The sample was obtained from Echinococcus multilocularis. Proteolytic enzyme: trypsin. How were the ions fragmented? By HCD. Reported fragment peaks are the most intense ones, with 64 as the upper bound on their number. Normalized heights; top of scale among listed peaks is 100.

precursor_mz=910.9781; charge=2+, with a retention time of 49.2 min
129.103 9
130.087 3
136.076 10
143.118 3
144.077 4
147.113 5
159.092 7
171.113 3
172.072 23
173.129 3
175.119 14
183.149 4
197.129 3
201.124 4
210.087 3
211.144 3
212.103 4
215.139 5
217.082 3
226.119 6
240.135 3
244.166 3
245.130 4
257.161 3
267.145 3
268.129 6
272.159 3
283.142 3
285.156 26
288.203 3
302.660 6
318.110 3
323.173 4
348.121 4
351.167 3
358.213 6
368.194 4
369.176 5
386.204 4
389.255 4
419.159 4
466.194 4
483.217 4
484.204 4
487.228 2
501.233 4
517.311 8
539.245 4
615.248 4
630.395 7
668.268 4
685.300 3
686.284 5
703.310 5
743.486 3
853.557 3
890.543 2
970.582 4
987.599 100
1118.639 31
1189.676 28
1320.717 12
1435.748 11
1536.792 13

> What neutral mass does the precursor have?
1819.942 Da, obtained as 2 × (m/z − 1.00728).

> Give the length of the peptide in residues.
The peptide is 16 residues long.

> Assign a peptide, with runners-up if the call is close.
NGLTDMAMPFLIQTIR [firm, 99%]

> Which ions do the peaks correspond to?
[(175.119, "y_1"), (288.203, "y_2"), (389.255, "y_3"), (517.311, "y_4"), (630.395, "y_5"), (890.543, "y_7"), (987.599, "y_8"), (1118.639, "y_9"), (1189.676, "y_10"), (1320.717, "y_11"), (1435.748, "y_12"), (1536.792, "y_13"), (172.072, "b_2"), (285.156, "b_3"), (386.204, "b_4"), (501.233, "b_5"), (703.310, "b_7"), (267.145, "b_3-H2O"), (268.129, "b_3-NH3"), (368.194, "b_4-H2O"), (369.176, "b_4-NH3"), (483.217, "b_5-H2O"), (484.204, "b_5-NH3"), (615.248, "b_6-NH3"), (685.300, "b_7-H2O"), (686.284, "b_7-NH3"), (144.077, "a_2"), (257.161, "a_3"), (143.118, "internal-GL-CO"), (171.113, "internal-GL"), (197.129, "internal-LT-H2O"), (215.139, "internal-LT"), (217.082, "internal-TD"), (245.130, "internal-PF"), (272.159, "internal-GLT"), (318.110, "internal-DMA"), (348.121, "internal-TDM"), (358.213, "internal-PFL"), (419.159, "internal-TDMA")]

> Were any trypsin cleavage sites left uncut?
None.

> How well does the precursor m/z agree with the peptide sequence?
Theory gives m/z 910.9735; the error is then +5.0 ppm.

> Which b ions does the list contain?
b2, b3, b4, b5 and b7.